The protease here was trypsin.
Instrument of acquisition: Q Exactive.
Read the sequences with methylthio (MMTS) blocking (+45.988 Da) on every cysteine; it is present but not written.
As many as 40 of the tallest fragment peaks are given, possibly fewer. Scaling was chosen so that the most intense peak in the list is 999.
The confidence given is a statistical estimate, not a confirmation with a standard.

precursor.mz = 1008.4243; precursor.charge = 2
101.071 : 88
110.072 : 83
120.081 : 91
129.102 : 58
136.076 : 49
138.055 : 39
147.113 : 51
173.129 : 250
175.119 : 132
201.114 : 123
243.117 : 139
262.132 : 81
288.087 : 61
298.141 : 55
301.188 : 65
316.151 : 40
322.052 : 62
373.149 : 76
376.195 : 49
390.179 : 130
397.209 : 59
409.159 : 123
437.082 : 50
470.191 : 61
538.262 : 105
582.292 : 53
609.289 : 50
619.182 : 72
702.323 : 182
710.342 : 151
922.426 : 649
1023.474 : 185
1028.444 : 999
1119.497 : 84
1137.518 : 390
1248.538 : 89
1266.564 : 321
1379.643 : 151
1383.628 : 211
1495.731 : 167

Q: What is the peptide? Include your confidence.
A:
#1 TVDDGCLENTPDTAEFSR 0.99

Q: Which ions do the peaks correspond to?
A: imm F = 120.081, a2 = 173.129, y1 = 175.119, b3-H2O = 298.141, b3 = 316.151, DGC internal = 322.052, DDGC internal = 437.082, b5-H2O = 470.191, y4 = 538.262, b6-H2O = 619.182, y6 = 710.342, y8 = 922.426, y9 = 1023.474, y10-H2O = 1119.497, y10 = 1137.518, y11-H2O = 1248.538, y11 = 1266.564, y12 = 1379.643

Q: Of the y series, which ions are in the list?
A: y1, y4, y6, y8, y9, y10, y11 and y12.